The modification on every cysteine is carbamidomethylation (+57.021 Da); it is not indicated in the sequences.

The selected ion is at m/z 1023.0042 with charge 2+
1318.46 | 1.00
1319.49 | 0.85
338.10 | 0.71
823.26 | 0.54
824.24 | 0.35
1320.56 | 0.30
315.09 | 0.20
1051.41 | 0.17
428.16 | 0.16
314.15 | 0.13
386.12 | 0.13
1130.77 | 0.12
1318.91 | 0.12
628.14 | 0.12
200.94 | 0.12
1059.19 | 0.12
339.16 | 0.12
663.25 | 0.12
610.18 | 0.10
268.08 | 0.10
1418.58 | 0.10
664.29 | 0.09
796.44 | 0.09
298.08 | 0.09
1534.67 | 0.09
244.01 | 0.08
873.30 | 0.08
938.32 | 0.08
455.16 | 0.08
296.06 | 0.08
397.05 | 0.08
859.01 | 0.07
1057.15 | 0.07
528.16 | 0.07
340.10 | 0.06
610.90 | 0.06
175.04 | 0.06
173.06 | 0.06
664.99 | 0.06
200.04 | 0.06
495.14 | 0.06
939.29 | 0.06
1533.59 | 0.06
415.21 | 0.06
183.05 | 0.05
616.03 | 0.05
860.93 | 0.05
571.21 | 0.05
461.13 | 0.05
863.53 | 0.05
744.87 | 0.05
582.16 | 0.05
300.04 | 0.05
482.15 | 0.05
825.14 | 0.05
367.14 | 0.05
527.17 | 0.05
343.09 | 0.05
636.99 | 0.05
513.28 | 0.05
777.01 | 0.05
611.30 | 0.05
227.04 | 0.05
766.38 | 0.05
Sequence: EALAQDVPAVIDCPIDYR (prob. 0.99)
Formula: C89H141N23O30S
Monoisotopic mass: 2043.9935 Da
Precursor error: +0.1 ppm
Share of listed intensity explained: 44%
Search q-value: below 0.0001
Protein: Acetolactate synthase, large subunit (Tery_1928, Q113Z1)
Species: Trichodesmium erythraeum
Measured neutral mass: 2043.994 Da
Stretches of unproven order: E1-A2, A4-Q5, P8-V10, P14-D16
Identified fragments: 175.04 (y1) | 338.10 (y2) | 663.25 (y5) | 823.26 (y6) | 938.32 (y7) | 1051.41 (y8) | 1318.46 (y11) | 200.94 (b2) | 314.15 (b3) | 513.28 (b5) | 628.14 (b6) | 183.05 (b2-H2O) | 296.06 (b3-H2O) | 367.14 (b4-H2O) | 495.14 (b5-H2O) | 610.18 (b6-H2O) | 173.06 (a2) | 796.44 (a8) | 939.29 (y7+i)

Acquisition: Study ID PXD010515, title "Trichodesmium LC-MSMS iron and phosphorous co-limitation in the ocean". Biological source: Trichodesmium erythraeum IMS101. Recorded for this sample: strain: IMS101. The proteins were cleaved with trypsin. Spectrometer: Orbitrap Fusion. Low-resolution MS/MS; allow 0.5 m/z on fragment masses.